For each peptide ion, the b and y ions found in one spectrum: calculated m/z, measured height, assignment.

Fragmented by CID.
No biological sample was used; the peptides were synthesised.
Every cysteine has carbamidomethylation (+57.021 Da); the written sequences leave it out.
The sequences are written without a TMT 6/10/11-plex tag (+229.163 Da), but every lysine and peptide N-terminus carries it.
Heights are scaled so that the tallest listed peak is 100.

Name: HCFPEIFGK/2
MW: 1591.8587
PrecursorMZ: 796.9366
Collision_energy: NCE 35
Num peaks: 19
367.229 21 b1
376.276 31 y1
433.297 17 y2
460.276 2 y6++
527.260 31 b2
533.810 1 y7++
580.366 32 y3
613.826 1 y8++
674.328 43 b3
693.450 24 y4
771.381 4 b4
822.492 5 y5
900.424 22 b5
919.545 100 y6
1013.508 23 b6
1066.613 41 y7
1160.576 14 b7
1217.598 18 b8
1226.644 51 y8

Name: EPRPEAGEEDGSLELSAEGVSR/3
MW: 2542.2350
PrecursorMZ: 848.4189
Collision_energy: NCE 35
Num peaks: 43
306.687 1 b3++
355.213 2 b4++
359.213 18 b1
418.241 11 y4
419.735 4 b5++
455.253 2 b6++
483.764 2 b7++
530.785 1 y10++
547.283 3 y5
548.285 12 b8++
612.807 14 b9++
618.321 7 y6
670.320 100 b10++
698.831 8 b11++
705.353 18 y7
724.847 3 y14++
742.347 15 b12++
798.889 10 b13++
817.879 5 y16++
818.437 22 y8
838.462 6 b5
863.410 26 b14++
909.499 6 b6
919.952 13 b15++
947.479 13 y9
963.468 7 b16++
998.987 2 b17++
1060.563 5 y10
1063.508 9 b18++
1092.019 3 b19++
1093.022 49 y21++
1095.563 3 b8
1141.553 3 b20++
1147.595 2 y11
1185.069 2 b21++
1204.617 38 y12
1224.606 1 b9
1319.644 4 y13
1339.633 2 b10
1396.654 1 b11
1448.686 3 y14
1705.787 2 y17
1931.883 1 y19

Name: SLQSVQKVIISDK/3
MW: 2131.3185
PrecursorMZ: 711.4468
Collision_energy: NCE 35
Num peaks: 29
289.671 3 y3++
317.202 9 b1
376.276 74 y1
402.755 4 y5++
430.286 11 b2
491.303 12 y2
558.345 14 b3
578.335 49 y3
615.385 72 b7++
630.918 17 y7++
645.377 9 b4
664.919 100 b8++
691.419 57 y4
694.948 13 y8++
721.461 54 b9++
744.445 17 b5
778.003 39 b10++
787.998 25 y10++
804.503 47 y5
821.519 11 b11++
852.027 50 y11++
872.504 10 b6
879.032 76 b12++
903.571 18 y6
908.569 24 y12++
1260.829 2 y7
1328.830 2 b8
1441.914 3 b9
1554.998 2 b10

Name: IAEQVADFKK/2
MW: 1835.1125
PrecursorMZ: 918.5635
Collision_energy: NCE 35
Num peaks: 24
343.254 11 b1
376.276 9 y1
414.291 9 b2
533.837 1 y5++
543.334 22 b3
583.371 2 y6++
647.400 5 y7++
671.393 31 b4
711.922 2 y8++
730.929 10 b9++
733.534 12 y2
747.440 12 y9++
770.461 24 b5
841.498 28 b6
880.602 100 y3
956.525 77 b7
995.629 18 y4
1066.666 32 y5
1103.593 6 b8
1165.734 15 y6
1293.793 9 y7
1422.836 8 y8
1460.851 7 b9
1493.873 17 y9

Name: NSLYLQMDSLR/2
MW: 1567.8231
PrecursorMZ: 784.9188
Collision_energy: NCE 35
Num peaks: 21
288.203 4 y2
344.213 30 b1
375.235 90 y3
431.245 26 b2
490.262 9 y4
513.258 2 y8++
544.329 40 b3
613.316 17 y10++
621.302 15 y5
707.393 64 b4
749.361 29 y6
820.477 35 b5
862.445 29 y7
948.535 48 b6
1025.508 43 y8
1079.576 13 b7
1138.593 24 y9
1194.603 100 b8
1225.625 35 y10
1281.635 13 b9
1394.719 19 b10

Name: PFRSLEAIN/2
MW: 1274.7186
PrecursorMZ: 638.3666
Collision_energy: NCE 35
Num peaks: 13
246.145 1 y2
359.216 2 b4++
401.725 2 y7++
415.758 3 b5++
474.291 1 b2
480.279 37 b6++
515.798 65 b7++
572.340 100 b8++
802.442 2 y7
830.509 2 b5
959.551 5 b6
1030.588 18 b7
1143.672 6 b8

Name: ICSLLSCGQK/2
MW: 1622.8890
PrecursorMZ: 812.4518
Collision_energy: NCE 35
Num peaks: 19
343.254 35 b1
376.276 40 y1
503.285 28 b2
504.334 13 y2
561.356 47 y3
590.317 42 b3
641.328 1 y9++
703.401 100 b4
721.386 49 y4
808.418 9 y5
816.485 27 b5
903.517 33 b6
921.503 72 y6
1034.587 26 y7
1063.548 11 b7
1120.569 11 b8
1121.619 45 y8
1248.628 29 b9
1281.649 88 y9